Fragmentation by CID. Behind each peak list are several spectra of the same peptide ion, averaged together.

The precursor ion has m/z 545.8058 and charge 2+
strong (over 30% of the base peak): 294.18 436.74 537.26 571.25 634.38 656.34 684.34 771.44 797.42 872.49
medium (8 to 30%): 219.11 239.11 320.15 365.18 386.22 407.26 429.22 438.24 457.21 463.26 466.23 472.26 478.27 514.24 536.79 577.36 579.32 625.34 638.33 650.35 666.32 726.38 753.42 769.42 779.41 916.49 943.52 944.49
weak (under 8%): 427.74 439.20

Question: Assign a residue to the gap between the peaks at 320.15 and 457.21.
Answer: The spacing comes out at 137.06. That corresponds to histidine (H), residue mass 137.06.

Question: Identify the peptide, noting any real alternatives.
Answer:
1. FATHGGILFK (confidence 99%)

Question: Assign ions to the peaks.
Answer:
219.11	b(2)
239.11	TH internal
294.18	y(2)
320.15	b(3)
365.18	HGGI internal
386.22	y(7)^2
407.26	y(3)
427.74	y(8)-H2O^2
429.22	a(4)
436.74	y(8)^2
439.20	b(4)-H2O
457.21	b(4)
463.26	y(9)-H2O^2
472.26	y(9)^2
514.24	b(5)
536.79	precursor-H2O^2
571.25	b(6)
577.36	y(5)
634.38	y(6)
656.34	a(7)
666.32	b(7)-H2O
684.34	b(7)
769.42	a(8)
771.44	y(7)
779.41	b(8)-H2O
797.42	b(8)
872.49	y(8)
916.49	a(9)
943.52	y(9)
944.49	b(9)

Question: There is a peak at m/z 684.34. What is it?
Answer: Ion b(7) is the peak at m/z 684.34: the first 7 residues (FATHGGI), charge 1+.

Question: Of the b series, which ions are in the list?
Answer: b2, b3, b4, b5, b6, b7, b8 and b9.

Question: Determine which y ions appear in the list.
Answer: y2, y3, y5, y6, y7, y8 and y9.